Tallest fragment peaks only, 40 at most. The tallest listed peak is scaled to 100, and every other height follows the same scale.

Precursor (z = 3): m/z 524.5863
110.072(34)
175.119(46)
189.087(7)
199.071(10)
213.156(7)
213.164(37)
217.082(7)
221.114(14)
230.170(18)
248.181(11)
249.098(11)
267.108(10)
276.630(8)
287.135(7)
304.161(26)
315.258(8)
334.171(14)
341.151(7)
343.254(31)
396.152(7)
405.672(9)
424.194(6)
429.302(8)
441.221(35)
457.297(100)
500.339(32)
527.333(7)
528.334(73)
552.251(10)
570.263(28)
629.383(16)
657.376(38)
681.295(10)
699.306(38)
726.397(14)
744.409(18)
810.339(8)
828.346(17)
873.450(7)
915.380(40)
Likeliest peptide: [TMT6plex]-LNAESEEEHER
Estimated confidence: firm
Alternative assignments: n/a
Molecular formula: C61[13C]4H103N18[15N]O26
Calculated mass: 1570.7426 Da
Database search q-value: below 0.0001
From protein: Myomesin 2 (MYOM2, F7AS17)
Taxon: Equus caballus
Observed mass: 1570.737 Da
Stretches of unproven order: none
Fragment annotation:
  457.30 b2
  528.33 b3
  175.12 y1
  915.38 y7
  657.38 b4
  699.31 y5
  441.22 y3
  110.07 imm H
  500.34 a3
  343.25 b1
  570.26 y4
  304.16 y2
  744.41 b5
  230.17 tag ion
  828.35 y6
  629.38 a4
  726.40 b5-H2O
  221.11 y3++
  249.10 int(EH-H2O)
  199.07 int(ES-H2O)
  552.25 y4-H2O
  267.11 int(EH)
  681.30 y5-H2O
  405.67 y6-H2O++
  315.26 a1
  276.63 y4-H2O++
  810.34 y6-H2O
  429.30 a2
  341.15 y5-H2O++
  396.15 int(EEH)
  217.08 int(ES)
  287.14 y2-NH3
  189.09 int(ES-CO)
  873.45 b6
  424.19 y3-NH3

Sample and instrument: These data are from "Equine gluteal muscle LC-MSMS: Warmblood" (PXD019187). Source species: Equus caballus. Conditions of this sample: strain: Warmblood; material: gluteus medius muscle; mixed groups: myofibrillar myopathy and control horses in one TMT10 set; extract: RIPA buffer protein extract, tryptic peptides. The protease used was trypsin. MS used: Q Exactive HF.